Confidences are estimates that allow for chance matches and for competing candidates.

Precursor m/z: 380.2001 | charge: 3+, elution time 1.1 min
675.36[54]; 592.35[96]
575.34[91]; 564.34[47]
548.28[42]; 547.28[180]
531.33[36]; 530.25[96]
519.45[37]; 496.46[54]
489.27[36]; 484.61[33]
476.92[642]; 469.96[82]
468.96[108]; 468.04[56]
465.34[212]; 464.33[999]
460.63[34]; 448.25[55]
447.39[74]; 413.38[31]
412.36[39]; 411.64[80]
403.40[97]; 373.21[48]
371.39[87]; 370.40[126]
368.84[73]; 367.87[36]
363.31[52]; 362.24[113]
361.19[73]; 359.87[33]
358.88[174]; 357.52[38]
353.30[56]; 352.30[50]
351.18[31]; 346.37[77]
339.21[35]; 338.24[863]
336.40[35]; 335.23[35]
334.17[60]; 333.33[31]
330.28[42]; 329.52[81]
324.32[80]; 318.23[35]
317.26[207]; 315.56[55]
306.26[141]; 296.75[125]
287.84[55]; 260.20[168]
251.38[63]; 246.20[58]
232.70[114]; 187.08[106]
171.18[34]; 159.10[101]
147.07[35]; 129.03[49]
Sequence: GLM[+31.9898]NVQFAVK (0.90)
Formula: C50H83N13O15S | Precursor error: -5.9 ppm | Intensity explained: 50% | Cleavages seen: 7 of 9 | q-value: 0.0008 | Observed mass: 1137.578 Da | Order not shown by the fragments: G1-L2, N4-V5
Peak labels:
675.36[54] [b6]; 592.35[96] [y5]
575.34[91] [y5-NH3]; 564.34[47] [unassigned]
548.28[42] [b5 isotope]; 547.28[180] [b5]
531.33[36] [unassigned]; 530.25[96] [unassigned]
519.45[37] [unassigned]; 496.46[54] [unassigned]
489.27[36] [unassigned]; 484.61[33] [unassigned]
476.92[642] [unassigned]; 469.96[82] [unassigned]
468.96[108] [unassigned]; 468.04[56] [unassigned]
465.34[212] [y4 isotope]; 464.33[999] [y4]
460.63[34] [unassigned]; 448.25[55] [unassigned]
447.39[74] [unassigned]; 413.38[31] [unassigned]
412.36[39] [unassigned]; 411.64[80] [unassigned]
403.40[97] [y7++]; 373.21[48] [unassigned]
371.39[87] [unassigned]; 370.40[126] [unassigned]
368.84[73] [unassigned]; 367.87[36] [unassigned]
363.31[52] [unassigned]; 362.24[113] [unassigned]
361.19[73] [unassigned]; 359.87[33] [unassigned]
358.88[174] [unassigned]; 357.52[38] [unassigned]
353.30[56] [unassigned]; 352.30[50] [unassigned]
351.18[31] [unassigned]; 346.37[77] [unassigned]
339.21[35] [unassigned]; 338.24[863] [b6++]
336.40[35] [unassigned]; 335.23[35] [unassigned]
334.17[60] [b3]; 333.33[31] [unassigned]
330.28[42] [unassigned]; 329.52[81] [unassigned]
324.32[80] [unassigned]; 318.23[35] [unassigned]
317.26[207] [y3]; 315.56[55] [unassigned]
306.26[141] [a3]; 296.75[125] [y5++]
287.84[55] [unassigned]; 260.20[168] [unassigned]
251.38[63] [unassigned]; 246.20[58] [y2]
232.70[114] [y4++]; 187.08[106] [unassigned]
171.18[34] [b2]; 159.10[101] [y3++]
147.07[35] [y1]; 129.03[49] [unassigned]

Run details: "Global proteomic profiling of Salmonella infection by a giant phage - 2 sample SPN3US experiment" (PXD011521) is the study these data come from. Proteolysis was carried out with trypsin. The spectra were recorded on LTQ Orbitrap Velos. Fragment masses are of low resolution, good to about 0.5 m/z.